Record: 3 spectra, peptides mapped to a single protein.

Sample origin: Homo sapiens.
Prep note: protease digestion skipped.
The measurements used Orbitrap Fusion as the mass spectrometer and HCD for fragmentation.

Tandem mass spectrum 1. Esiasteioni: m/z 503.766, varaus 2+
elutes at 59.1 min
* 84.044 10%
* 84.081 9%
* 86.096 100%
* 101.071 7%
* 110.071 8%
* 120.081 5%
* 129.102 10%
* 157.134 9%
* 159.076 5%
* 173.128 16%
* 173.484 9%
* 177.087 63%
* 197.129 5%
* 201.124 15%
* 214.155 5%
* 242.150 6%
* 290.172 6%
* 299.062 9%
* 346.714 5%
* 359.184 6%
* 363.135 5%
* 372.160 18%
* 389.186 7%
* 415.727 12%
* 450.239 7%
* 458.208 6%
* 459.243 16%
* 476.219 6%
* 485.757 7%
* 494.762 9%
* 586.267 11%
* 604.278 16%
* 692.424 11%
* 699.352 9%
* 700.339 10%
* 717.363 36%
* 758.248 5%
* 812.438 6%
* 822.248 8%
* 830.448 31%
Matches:
1. QIM(ox)SQILSA [0.99]
Fragment annotation:
ion	m/z
Imm-Q-NH3	84.04
Imm-L/I	86.10
a1	101.07
y2-H2O	159.08
LS-CO internal	173.13
y2	177.09
LS internal	201.12
a2	214.16
b2	242.15
y3	290.17
M(ox)SQ internal	363.14
b3-NH3	372.16
b3	389.19
b4-H2O	458.21
b4	476.22
precursor-H2O++	494.76
b5-H2O	586.27
b5	604.28
b6-H2O	699.35
b6-NH3	700.34
b6	717.36
b7-H2O	812.44
b7	830.45

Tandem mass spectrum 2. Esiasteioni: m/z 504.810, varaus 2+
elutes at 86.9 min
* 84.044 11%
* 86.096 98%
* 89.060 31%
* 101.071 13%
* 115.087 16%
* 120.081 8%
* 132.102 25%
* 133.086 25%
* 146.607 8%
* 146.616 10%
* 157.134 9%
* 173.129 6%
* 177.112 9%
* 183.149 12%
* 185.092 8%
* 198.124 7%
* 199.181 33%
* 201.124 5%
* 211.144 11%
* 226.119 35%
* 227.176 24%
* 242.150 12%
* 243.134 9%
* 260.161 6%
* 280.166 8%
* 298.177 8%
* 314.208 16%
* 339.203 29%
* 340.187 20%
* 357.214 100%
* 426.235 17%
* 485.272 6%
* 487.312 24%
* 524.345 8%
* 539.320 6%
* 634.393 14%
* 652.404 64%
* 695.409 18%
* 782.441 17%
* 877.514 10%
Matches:
1. LLSPLQPQL [0.99]
Fragment annotation:
ion	m/z
Imm-Q-NH3	84.04
Imm-L/I	86.10
Imm-Q	101.07
y1	132.10
LS-CO internal	173.13
PL-CO internal	183.15
SP internal	185.09
QP-CO internal	198.12
a2	199.18
LS internal	201.12
PL internal	211.14
QP internal	226.12
b2	227.18
y2-H2O	242.15
y2-NH3	243.13
y2	260.16
LSP-H2O internal	280.17
LSP internal	298.18
b3	314.21
y3-H2O	339.20
y3-NH3	340.19
y3	357.21
SPLQ internal	426.24
y4	485.27
b5	524.35
b6-H2O	634.39
b6	652.40
y6	695.41
y7	782.44
b8	877.51

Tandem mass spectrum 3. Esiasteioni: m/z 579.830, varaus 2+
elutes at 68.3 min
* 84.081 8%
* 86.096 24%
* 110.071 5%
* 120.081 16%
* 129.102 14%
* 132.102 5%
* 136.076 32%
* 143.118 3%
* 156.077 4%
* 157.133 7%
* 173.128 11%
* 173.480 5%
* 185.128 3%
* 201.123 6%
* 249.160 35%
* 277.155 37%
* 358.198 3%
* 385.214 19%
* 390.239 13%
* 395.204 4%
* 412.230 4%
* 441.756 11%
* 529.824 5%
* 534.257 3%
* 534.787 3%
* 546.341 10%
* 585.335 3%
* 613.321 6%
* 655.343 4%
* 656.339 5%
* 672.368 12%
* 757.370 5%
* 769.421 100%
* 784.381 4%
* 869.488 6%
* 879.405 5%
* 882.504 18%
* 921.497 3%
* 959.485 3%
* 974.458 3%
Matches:
1. YLLPSARPEL [0.99]
Fragment annotation:
ion	m/z
Imm-L/I	86.10
y1	132.10
Imm-Y	136.08
a2	249.16
b2	277.16
y3	358.20
y7++	385.21
b3	390.24
PSAR internal	412.23
y8++	441.76
y5	585.34
y6-NH3	655.34
y6	672.37
y7	769.42
y8	882.50

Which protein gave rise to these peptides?
Dual E2 ubiquitin-conjugating enzyme/E3 ubiquitin-protein ligase BIRC6 (BIRC6, Q9NR09).